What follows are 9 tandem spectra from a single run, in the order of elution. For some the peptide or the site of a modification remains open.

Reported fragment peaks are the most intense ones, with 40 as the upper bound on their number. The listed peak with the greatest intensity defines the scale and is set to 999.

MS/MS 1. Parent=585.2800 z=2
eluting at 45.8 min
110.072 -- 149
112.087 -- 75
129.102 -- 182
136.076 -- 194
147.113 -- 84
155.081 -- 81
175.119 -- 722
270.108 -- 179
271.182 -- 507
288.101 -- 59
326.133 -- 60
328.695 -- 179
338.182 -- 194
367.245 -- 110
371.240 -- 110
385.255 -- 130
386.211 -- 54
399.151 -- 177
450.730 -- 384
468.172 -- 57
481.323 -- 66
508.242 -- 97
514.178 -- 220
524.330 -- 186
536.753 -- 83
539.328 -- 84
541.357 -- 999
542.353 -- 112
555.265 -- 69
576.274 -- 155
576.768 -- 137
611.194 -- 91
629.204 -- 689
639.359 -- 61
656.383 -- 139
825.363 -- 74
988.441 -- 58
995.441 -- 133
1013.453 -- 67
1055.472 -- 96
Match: PGDEDDPLRR [very high, 99%]
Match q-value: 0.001; Specificity: one end was not made by the enzyme
Marked peaks: imm. R-NH3 = 112.09 | b2+ = 155.08 | y1+ = 175.12 | b3+ = 270.11 | y5++ = 328.70 | int(PLR) = 367.25 | y6++ = 386.21 | b4+ = 399.15 | y7++ = 450.73 | y8++ = 508.24 | b5+ = 514.18 | y4-NH3+ = 524.33 | y9++ = 536.75 | y4+ = 541.36 | parent-H2O++ = 576.27 | parent-NH3++ = 576.77 | b6-H2O+ = 611.19 | b6+ = 629.20 | y5-NH3+ = 639.36 | y5+ = 656.38 | b9+ = 995.44 | y9-NH3+ = 1055.47

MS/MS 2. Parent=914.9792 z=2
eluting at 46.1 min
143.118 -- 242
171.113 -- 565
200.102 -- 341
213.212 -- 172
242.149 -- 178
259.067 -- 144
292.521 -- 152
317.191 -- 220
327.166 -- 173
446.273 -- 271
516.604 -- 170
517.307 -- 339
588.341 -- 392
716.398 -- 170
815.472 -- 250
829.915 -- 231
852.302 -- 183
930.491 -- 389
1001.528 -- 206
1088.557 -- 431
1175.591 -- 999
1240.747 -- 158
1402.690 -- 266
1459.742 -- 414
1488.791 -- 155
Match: AVAQGNLSSADVQAAK[+57.0215]NK [moderate, 70%]
Marked peaks: a2+ = 143.12 | b2+ = 171.11 | int(AQ) = 200.10 | b3+ = 242.15 | y3+ = 446.27 | y4+ = 517.31 | y5+ = 588.34 | y6+ = 716.40 | y7+ = 815.47 | y16++ = 829.92 | y8+ = 930.49 | y9+ = 1001.53 | y10+ = 1088.56 | y11+ = 1175.59 | y13+ = 1402.69 | y14+ = 1459.74

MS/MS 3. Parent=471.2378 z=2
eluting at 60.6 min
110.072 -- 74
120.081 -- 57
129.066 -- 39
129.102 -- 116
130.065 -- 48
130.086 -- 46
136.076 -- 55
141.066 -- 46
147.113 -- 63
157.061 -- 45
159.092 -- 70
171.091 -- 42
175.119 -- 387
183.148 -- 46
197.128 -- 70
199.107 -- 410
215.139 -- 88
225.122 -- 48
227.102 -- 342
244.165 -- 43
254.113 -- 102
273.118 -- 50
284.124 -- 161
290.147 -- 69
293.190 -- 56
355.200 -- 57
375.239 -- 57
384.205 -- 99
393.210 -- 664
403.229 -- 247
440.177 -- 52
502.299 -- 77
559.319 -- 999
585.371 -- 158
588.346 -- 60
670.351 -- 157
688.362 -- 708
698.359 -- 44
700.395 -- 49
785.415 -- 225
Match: [+27.9949]-GAPEGVIDR [high, 90%]
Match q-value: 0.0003
Marked peaks: a2+ = 129.07 | b2+ = 157.06 | y1+ = 175.12 | int(PE-CO) = 199.11 | int(PE) = 227.10 | b3+ = 254.11 | y2-NH3+ = 273.12 | int(PEG) = 284.12 | y2+ = 290.15 | y7-H2O++ = 384.21 | y7++ = 393.21 | y3+ = 403.23 | b5+ = 440.18 | y4+ = 502.30 | y5+ = 559.32 | y6-H2O+ = 670.35 | y6+ = 688.36 | y7+ = 785.42

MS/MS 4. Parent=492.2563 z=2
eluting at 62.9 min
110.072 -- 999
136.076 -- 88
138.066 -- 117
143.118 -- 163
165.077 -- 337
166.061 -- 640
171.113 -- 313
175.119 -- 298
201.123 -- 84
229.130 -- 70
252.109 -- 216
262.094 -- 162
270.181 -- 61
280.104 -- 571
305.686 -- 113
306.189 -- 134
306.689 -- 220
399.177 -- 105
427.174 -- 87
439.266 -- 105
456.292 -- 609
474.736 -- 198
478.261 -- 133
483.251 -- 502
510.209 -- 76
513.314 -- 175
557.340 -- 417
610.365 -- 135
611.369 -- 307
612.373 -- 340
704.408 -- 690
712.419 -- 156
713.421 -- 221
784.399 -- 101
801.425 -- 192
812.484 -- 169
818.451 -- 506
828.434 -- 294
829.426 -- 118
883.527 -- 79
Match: [+27.9949]-HNFTPLAR [high, 90%]
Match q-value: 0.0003
Marked peaks: imm. H = 110.07 | a1+ = 138.07 | b1+ = 166.06 | y1+ = 175.12 | y2-NH3+ = 229.13 | a2+ = 252.11 | b2-H2O+ = 262.09 | b2+ = 280.10 | a3+ = 399.18 | b3+ = 427.17 | y4-NH3+ = 439.27 | y4+ = 456.29 | parent-H2O++ = 483.25 | b4-H2O+ = 510.21 | y5+ = 557.34 | y6+ = 704.41 | y7-NH3+ = 801.43 | y7+ = 818.45

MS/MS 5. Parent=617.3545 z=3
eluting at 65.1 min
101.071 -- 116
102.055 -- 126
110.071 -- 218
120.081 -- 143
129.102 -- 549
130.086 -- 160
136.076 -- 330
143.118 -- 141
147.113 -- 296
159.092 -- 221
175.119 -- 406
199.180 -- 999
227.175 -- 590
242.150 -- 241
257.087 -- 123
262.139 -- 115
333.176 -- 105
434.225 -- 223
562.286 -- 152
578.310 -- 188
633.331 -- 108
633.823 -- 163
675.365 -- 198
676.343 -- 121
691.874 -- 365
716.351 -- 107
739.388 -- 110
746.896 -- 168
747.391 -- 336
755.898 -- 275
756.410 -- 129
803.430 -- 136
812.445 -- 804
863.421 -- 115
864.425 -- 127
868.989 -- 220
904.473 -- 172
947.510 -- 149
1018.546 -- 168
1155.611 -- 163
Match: LLLQVQAS[-18.0106]SKQISPEAR [very low, 10%] or LLLQVQASS[-18.0106]KQISPEAR [very low, 10%] or LLLQVQASSKQIS[-18.0106]PEAR [very low, 10%] or LLLQVQASSKQISPE[-18.0106]AR [very low, 5%]
Same sequence; the site is what is uncertain.
Marked peaks for the leading candidate: imm. Q = 101.07 | imm. E = 102.06 | y1+ = 175.12 | a2+ = 199.18 | b2+ = 227.18 | int(LQ) = 242.15 | y11++ = 578.31 | y12-H2O++ = 633.33 | y12-NH3++ = 633.82 | y13++ = 691.87 | y14-H2O++ = 746.90 | y14-NH3++ = 747.39 | y14++ = 755.90 | y15++ = 812.45 | y16++ = 868.99 | y11+ = 1155.61

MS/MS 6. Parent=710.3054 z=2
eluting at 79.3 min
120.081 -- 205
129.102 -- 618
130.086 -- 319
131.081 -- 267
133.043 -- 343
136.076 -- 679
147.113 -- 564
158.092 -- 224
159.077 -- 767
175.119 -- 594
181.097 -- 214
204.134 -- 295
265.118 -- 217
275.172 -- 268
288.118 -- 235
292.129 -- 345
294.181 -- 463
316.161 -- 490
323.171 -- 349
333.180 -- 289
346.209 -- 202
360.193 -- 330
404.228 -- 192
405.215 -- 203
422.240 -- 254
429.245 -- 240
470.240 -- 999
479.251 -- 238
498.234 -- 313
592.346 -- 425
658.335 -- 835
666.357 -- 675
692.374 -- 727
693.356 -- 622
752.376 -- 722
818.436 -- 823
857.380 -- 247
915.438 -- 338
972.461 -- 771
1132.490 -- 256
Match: TGT[+27.9949]C[+57.0215]GYC[+57.0215]GLQFK [moderate, 70%] or [+27.9949]-TGTC[+57.0215]GYC[+57.0215]GLQFK [very low, 15%]
Same sequence; the site is what is uncertain.
Marked peaks for the leading candidate: imm. F = 120.08 | y1-H2O+ = 129.10 | y1-NH3+ = 130.09 | a2+ = 131.08 | imm. C(cam) = 133.04 | imm. Y = 136.08 | y1+ = 147.11 | b2+ = 159.08 | b3+ = 288.12 | y2+ = 294.18 | y3-H2O+ = 404.23 | y3-NH3+ = 405.22 | y3+ = 422.24 | y5+ = 592.35 | y6+ = 752.38 | y7+ = 915.44 | y8+ = 972.46 | y9+ = 1132.49

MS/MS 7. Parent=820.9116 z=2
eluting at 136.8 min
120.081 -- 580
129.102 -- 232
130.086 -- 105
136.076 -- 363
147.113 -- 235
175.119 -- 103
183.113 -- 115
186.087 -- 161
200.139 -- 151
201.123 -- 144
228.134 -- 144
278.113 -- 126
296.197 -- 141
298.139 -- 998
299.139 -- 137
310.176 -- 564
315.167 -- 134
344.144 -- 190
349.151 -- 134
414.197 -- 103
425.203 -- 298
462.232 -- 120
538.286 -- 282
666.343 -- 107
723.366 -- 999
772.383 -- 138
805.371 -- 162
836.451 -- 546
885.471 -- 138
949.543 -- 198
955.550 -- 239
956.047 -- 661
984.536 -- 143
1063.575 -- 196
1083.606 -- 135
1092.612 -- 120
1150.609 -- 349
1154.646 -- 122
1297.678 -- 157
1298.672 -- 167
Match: DS[+27.9949]IFSNLIGQLDYK [low, 45%] or [+27.9949]-DSIFSNLIGQLDYK [low, 40%]
Same sequence; the site is what is uncertain.
Marked peaks for the leading candidate: imm. F = 120.08 | y1-H2O+ = 129.10 | y1-NH3+ = 130.09 | imm. Y = 136.08 | y1+ = 147.11 | int(GQ) = 186.09 | int(NL-CO) = 200.14 | int(NL) = 228.13 | y2+ = 310.18 | int(SNL) = 315.17 | b3+ = 344.14 | int(FSN) = 349.15 | int(GQLD) = 414.20 | y3+ = 425.20 | int(IFSN) = 462.23 | y4+ = 538.29 | y5+ = 666.34 | y6+ = 723.37 | b7+ = 805.37 | y7+ = 836.45 | y8+ = 949.54 | y9+ = 1063.58 | y10+ = 1150.61 | y11+ = 1297.68 | y11+ isotope = 1298.67

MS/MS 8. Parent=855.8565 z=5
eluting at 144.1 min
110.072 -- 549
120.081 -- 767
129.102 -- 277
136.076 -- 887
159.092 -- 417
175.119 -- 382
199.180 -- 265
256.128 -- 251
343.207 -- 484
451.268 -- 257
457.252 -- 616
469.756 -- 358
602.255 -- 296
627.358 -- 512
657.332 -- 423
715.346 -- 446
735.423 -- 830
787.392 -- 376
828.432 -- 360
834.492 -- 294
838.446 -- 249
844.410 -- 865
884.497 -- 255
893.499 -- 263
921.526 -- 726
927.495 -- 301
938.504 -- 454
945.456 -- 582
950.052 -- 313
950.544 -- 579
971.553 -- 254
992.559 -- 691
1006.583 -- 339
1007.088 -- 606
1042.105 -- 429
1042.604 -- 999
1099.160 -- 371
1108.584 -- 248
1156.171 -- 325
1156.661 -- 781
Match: LLSHC[+47.9847]LLVTLASHHPADFTPAVHASLDKFLASVSTVLTSK [very low, 20%] or LLSHC[+47.9847]LLVTLASHHPADFTPAVHASLDKFIASVSTVLTSK [very low, 20%]
The I/L forms fit the peaks equally well.
Marked peaks for the leading candidate: imm. H = 110.07 | imm. F = 120.08 | y1-H2O+ = 129.10 | y3-H2O++ = 159.09 | a2+ = 199.18 | b4+ = 451.27 | b5+ = 602.26 | b6+ = 715.35 | y7+ = 735.42 | b7+ = 828.43 | y8+ = 834.49 | y9+ = 921.53 | b8+ = 927.50 | y10+ = 992.56

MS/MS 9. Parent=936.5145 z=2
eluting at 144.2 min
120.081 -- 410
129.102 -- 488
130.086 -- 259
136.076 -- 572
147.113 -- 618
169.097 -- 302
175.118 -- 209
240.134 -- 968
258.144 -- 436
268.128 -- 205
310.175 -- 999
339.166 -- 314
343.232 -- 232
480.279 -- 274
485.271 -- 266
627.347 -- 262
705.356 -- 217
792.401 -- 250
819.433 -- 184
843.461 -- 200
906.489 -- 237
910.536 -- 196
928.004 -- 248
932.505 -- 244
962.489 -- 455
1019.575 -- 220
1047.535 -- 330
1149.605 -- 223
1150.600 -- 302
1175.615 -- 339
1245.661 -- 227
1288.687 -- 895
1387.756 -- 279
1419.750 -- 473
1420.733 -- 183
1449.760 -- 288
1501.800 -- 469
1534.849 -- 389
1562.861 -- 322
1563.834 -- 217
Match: VSALNVLQDLGLFGLYK with a sodium ion in place of a proton (+21.982 Da) (unlocalised) [high, 90%]
Marked peaks: imm. F = 120.08 | y1-H2O+ = 129.10 | y1-NH3+ = 130.09 | imm. Y = 136.08 | y1+ = 147.11 | b2-H2O+ = 169.10 | b3-H2O+ = 240.13 | b3+ = 258.14 | y2+ = 310.18 | y4+ = 480.28 | b5+ = 485.27 | y5+ = 627.35 | y15++ = 843.46 | y8+ = 910.54 | parent-NH3++ = 928.00 | b9+ = 962.49 | y9+ = 1047.54 | y10+ = 1175.62 | y11+ = 1288.69 | y12+ = 1387.76 | b14+ = 1449.76 | y13+ = 1501.80 | a15+ = 1534.85 | b15+ = 1562.86

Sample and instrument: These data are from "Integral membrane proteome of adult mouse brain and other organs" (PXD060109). This sample is of Mus musculus origin. Digestion was done with trypsin.